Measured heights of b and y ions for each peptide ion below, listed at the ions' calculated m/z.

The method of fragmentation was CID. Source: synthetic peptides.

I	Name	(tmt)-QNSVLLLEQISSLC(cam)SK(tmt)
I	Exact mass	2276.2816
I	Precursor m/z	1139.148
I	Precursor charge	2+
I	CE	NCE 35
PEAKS
358.229=6 [b1]
376.276=12 [y1]
463.308=17 [y2]
472.272=10 [b2]
559.304=32 [b3]
623.338=37 [y3]
640.840=14 [y9++]
658.372=54 [b4]
736.422=20 [y4]
753.924=5 [y11++]
771.456=100 [b5]
823.455=40 [y5]
884.540=96 [b6]
903.516=2 [y14++]
910.487=89 [y6]
960.537=4 [y15++]
997.624=69 [b7]
1023.571=41 [y7]
1126.667=22 [b8]
1151.629=29 [y8]
1254.725=41 [b9]
1280.672=85 [y9]
1367.810=36 [b10]
1393.756=79 [y10]
1454.842=21 [b11]
1506.840=56 [y11]
1541.874=2 [b12]
1619.924=46 [y12]
1654.958=2 [b13]
1718.992=6 [y13]
1806.024=11 [y14]
1814.988=5 [b14]
1902.020=3 [b15]
1920.067=10 [y15]
//

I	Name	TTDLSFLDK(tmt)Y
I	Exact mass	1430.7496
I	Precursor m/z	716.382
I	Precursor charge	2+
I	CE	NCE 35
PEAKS
318.130=6 [b3]
431.214=5 [b4]
501.279=2 [y6++]
518.246=6 [b5]
539.339=15 [y2]
557.821=2 [y7++]
615.334=4 [y8++]
625.845=100 [b9++]
654.366=38 [y3]
665.314=8 [b6]
767.450=26 [y4]
778.398=9 [b7]
893.425=6 [b8]
914.518=18 [y5]
1001.551=19 [y6]
1114.635=3 [y7]
1229.661=1 [y8]
//

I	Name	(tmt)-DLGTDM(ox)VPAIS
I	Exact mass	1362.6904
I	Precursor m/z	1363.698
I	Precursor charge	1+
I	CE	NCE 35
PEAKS
458.281=2 [b2]
515.303=2 [b3]
616.350=3 [b4]
633.328=2 [y6]
731.377=52 [b5]
878.413=29 [b6]
977.481=94 [b7]
1019.508=4 [y10]
1074.534=2 [b8]
1145.571=22 [b9]
1258.655=100 [b10]
//

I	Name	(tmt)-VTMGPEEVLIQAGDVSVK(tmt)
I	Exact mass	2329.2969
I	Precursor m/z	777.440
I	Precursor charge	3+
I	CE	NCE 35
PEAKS
329.239=6 [b1]
331.226=4 [y4++]
376.276=81 [y1]
430.286=2 [b2]
475.344=63 [y2]
516.798=4 [y8++]
561.327=6 [b3]
562.376=100 [y3]
573.340=2 [y9++]
618.348=2 [b4]
661.445=20 [y4]
715.401=2 [b5]
743.938=4 [y12++]
833.493=56 [y6]
844.444=2 [b6]
856.985=2 [y14++]
904.530=20 [y7]
973.486=9 [b7]
1001.540=2 [y17++]
1032.589=7 [y8]
1072.555=15 [b8]
1145.673=2 [y9]
1185.639=17 [b9]
1298.723=35 [b10]
1426.781=6 [b11]
//

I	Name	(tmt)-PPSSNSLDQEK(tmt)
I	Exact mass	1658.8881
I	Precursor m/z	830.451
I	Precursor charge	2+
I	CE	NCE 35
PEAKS
376.276=20 [y1]
505.318=5 [y2]
511.308=3 [b3]
598.340=4 [b4]
633.377=78 [y3]
667.344=1 [y10++]
712.383=7 [b5]
748.404=9 [y4]
799.415=8 [b6]
861.488=4 [y5]
912.499=7 [b7]
948.520=11 [y6]
1027.526=100 [b8]
1062.563=5 [y7]
1149.595=4 [y8]
1155.584=6 [b9]
1236.627=4 [y9]
1284.627=18 [b10]
1333.680=19 [y10]
//

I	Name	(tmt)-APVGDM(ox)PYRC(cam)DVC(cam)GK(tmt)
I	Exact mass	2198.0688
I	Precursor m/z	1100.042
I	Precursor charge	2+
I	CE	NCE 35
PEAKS
376.276=3 [y1]
433.297=5 [y2]
497.328=3 [b3]
593.328=10 [y3]
669.377=100 [b5]
692.396=46 [y4]
754.347=3 [b11++]
765.857=36 [y10++]
807.423=5 [y5]
816.412=8 [b6]
851.881=3 [y12++]
883.897=3 [b13++]
912.407=3 [b14++]
913.465=5 [b7]
949.942=38 [y14++]
967.454=10 [y6]
1076.528=10 [b8]
1123.555=5 [y7]
1383.671=13 [y9]
1507.687=26 [b11]
1530.706=46 [y10]
1606.755=3 [b12]
1702.755=3 [y12]
1898.876=8 [y14]
//

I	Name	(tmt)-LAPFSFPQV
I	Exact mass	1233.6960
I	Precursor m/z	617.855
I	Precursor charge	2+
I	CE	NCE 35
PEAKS
246.145=1 [y2]
343.254=58 [b1]
414.291=5 [b2]
490.266=7 [y4]
511.344=5 [b3]
577.298=6 [y5]
658.413=5 [b4]
745.445=9 [b5]
821.419=4 [y7]
892.513=100 [b6]
989.566=1 [b7]
//